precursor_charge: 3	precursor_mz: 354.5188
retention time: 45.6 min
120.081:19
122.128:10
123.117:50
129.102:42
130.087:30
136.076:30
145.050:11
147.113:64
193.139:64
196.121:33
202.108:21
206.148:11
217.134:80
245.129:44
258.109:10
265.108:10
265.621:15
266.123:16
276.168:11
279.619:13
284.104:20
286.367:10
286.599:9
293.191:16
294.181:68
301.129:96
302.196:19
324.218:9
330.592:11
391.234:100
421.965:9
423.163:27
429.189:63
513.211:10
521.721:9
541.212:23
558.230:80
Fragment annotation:
  391.23 y3
  301.13 b2
  217.13 int. PF-CO
  558.23 b4
  294.18 y2
  147.11 y1
  429.19 b3
  245.13 int. PF
  129.10 y1-H2O
  196.12 y3²⁺
  136.08 Imm-Y
  130.09 y1-NH3
  120.08 Imm-F
  266.12 int. HQ
  279.62 b4²⁺
  276.17 y2-H2O
  258.11 int. QE
Leading candidate: YHQELPFK, 0.99
PTMs: none
Elemental formula: C51H72N12O13
Calculated monoisotopic mass: 1060.5342 Da
Mass error: +0.4 ppm
Matched intensity: 69%
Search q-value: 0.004
Source protein: SAHS3 (RvY_01561-1, A0A1D1UKM2)
Position in protein: 72-79
Taxon: Ramazzottius varieornatus
Measured neutral mass: 1060.535 Da

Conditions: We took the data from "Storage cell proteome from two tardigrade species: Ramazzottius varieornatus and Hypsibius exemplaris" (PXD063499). The study covers Ramazzottius varieornatus and Hypsibius exemplaris. Conditions of this sample: material: storage cells; treatment: starved 48 h. enzyme=trypsin. Data were collected with HCD fragmentation on Orbitrap Exploris 480.